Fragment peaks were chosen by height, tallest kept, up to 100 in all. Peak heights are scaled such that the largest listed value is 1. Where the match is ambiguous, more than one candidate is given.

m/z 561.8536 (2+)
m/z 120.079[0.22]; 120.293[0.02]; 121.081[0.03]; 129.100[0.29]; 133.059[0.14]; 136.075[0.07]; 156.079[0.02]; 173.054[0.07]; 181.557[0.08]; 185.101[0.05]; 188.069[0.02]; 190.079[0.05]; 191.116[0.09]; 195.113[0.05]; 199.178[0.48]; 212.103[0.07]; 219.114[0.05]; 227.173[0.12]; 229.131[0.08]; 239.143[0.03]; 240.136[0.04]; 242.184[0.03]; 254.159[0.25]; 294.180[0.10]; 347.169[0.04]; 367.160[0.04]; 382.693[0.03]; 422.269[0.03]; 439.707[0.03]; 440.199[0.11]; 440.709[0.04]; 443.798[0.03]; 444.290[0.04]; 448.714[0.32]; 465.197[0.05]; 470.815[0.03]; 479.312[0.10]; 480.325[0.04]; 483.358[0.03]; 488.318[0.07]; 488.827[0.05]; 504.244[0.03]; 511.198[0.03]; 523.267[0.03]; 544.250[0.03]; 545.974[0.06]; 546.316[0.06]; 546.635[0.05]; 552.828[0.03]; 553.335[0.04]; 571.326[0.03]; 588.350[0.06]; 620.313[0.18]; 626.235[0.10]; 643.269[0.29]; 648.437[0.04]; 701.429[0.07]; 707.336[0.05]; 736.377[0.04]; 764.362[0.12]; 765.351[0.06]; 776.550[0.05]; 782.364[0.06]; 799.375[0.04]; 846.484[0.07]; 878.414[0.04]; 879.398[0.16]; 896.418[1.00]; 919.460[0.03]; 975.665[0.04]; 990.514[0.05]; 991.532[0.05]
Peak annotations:
* 294.180 = y2
* 422.269 = y3
* 648.437 = y5
* 776.550 = y6
* 488.318 = y8^2
* 219.114 = b2
* 347.169 = b3
* 588.350 = b5
* 701.429 = b6
* 479.312 = b8^2
* 444.290 = y7-NH3^2
* 229.131 = b4-H2O^2
* 571.326 = b5-NH3
* 191.116 = a2
* 553.335 = prec-NH3^2
* 120.079 = imm F
* 121.081 = imm F 13C
Best candidate: FAQKLLKKF
Chance of being right: 0.99
Other possibilities: n/a
Calculated monoisotopic mass: 1121.6961 Da
Precursor mass error: -3.1 ppm
Backbone bonds with an ion: 8 of 8
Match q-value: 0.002
Species: Homo sapiens
Measured neutral mass: 1121.693 Da

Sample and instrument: Organism: Homo sapiens. Undigested sample; no protease applied. Fragmentation: HCD; instrument: Orbitrap Eclipse.